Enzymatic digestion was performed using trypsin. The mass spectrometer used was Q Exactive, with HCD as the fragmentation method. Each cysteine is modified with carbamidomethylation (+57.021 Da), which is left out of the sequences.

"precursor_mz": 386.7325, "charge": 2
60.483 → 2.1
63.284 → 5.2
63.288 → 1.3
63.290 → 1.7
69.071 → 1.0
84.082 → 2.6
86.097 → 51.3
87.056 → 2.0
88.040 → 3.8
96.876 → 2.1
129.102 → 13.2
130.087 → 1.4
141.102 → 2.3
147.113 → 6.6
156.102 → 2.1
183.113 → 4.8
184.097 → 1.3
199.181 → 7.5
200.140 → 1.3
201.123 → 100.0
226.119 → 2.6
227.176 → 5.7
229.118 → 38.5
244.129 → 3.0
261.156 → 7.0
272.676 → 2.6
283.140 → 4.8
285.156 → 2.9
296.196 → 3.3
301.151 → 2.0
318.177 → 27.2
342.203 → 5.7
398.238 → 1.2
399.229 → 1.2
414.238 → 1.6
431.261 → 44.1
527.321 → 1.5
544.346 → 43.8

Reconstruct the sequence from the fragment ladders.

Neutral precursor mass: 771.450 Da, from m/z 386.7325 at charge 2+.

y series, read from the C-terminus, starting from water plus a proton (19.018):
y1 147.113: +128.095 = K
y2 261.156: +114.043 = N
y3 318.177: +57.021 = G
y4 431.261: +113.084 = L/I
y5 544.346: +113.085 = L/I
How far from the last y ion to MH+? 228.11 = possibly D + L/I, or E + V, or M + P (order not shown)

b series, read from the N-terminus, starting from a proton (1.007):
b2 229.118: +228.111 = possibly D + L/I, or E + V, or M + P (order not shown)
b3 342.203: +113.085 = L/I

Combined: [228.111 Da]LLGNK. These steps give only the mass of each gap. Any L could be I.

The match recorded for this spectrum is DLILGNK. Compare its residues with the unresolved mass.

- DL: calculated 228.111, observed 228.111
The peptide's calculated mass is 771.449 Da.

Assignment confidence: 99%
Explained peaks: y1 147.113, y2 261.156, y3 318.177, y4 431.261, y5 544.346, y5++ 272.676, b2 229.118, b3 342.203, y1-H2O 129.102, y1-NH3 130.087, y2-NH3 244.129, y3-NH3 301.151, y4-NH3 414.238, y5-NH3 527.321, a1 88.040, a2 201.123, internal LI-CO 199.181, internal LI 227.176, internal LGN 285.156, internal ILGN 398.238, imm. K-NH3 84.082, imm. L/I 86.097, imm. N 87.056